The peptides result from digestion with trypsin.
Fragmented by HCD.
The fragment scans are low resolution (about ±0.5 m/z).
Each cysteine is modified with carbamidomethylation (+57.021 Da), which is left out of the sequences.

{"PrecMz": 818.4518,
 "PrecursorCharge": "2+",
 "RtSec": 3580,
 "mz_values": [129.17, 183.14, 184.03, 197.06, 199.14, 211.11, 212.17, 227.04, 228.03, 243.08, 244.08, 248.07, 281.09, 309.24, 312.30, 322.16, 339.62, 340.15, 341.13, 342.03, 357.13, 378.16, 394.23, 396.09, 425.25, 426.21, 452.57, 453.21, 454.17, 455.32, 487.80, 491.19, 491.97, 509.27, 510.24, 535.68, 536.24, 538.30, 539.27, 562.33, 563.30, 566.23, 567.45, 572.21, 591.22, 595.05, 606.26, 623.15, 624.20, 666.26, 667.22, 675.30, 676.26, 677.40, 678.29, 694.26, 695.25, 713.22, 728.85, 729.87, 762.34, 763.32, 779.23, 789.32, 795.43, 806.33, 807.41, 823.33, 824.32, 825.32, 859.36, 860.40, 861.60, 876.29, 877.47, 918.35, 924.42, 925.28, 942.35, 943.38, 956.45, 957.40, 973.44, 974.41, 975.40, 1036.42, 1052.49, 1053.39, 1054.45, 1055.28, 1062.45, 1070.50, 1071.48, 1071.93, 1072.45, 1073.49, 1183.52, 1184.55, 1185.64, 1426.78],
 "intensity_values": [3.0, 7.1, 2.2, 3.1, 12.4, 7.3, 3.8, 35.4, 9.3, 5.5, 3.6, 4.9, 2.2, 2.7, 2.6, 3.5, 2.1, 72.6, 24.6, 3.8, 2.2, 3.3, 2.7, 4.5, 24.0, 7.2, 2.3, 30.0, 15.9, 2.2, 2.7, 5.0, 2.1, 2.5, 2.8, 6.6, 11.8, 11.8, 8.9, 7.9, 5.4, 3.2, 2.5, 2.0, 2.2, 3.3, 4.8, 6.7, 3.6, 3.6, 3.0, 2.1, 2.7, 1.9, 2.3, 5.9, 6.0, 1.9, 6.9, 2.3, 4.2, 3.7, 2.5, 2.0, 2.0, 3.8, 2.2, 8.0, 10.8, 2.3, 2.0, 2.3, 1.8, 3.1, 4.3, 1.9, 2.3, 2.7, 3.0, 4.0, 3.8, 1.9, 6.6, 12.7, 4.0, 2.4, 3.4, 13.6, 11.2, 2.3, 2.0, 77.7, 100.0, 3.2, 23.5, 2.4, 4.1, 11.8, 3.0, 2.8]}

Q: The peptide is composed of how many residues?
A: 15 residues in total.

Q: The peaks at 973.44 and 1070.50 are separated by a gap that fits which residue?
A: Delta = 97.06; match: proline (P) (residue mass 97.05).

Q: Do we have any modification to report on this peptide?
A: No reportable modification.

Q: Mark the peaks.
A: 1070.50 y10 | 340.15 b3 | 453.21 b4 | 425.25 a4 | 1053.39 y10-NH3 | 536.24 y10^2 | 538.30 a5 | 1054.45 y10-NH3 isotope | 562.33 y5 | 211.11 b2 | 183.14 a2 | 973.44 y9 | 248.07 y2 | 762.34 y7 | 1183.52 y11 | 956.45 y9-NH3 | 322.16 b3-H2O | 1052.49 y10-H2O | 566.23 b5 | 675.30 y6 | 859.36 y8-NH3 | 957.40 y9-NH3 isotope

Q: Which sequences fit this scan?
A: IPELLPPNSINAETK
Match probability: 0.99
Other possibilities: none close

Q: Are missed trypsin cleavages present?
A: Zero.

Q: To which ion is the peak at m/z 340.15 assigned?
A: Ion: b3. m/z: 340.15. Corresponds to the first 3 residues (IPE), charge 1+.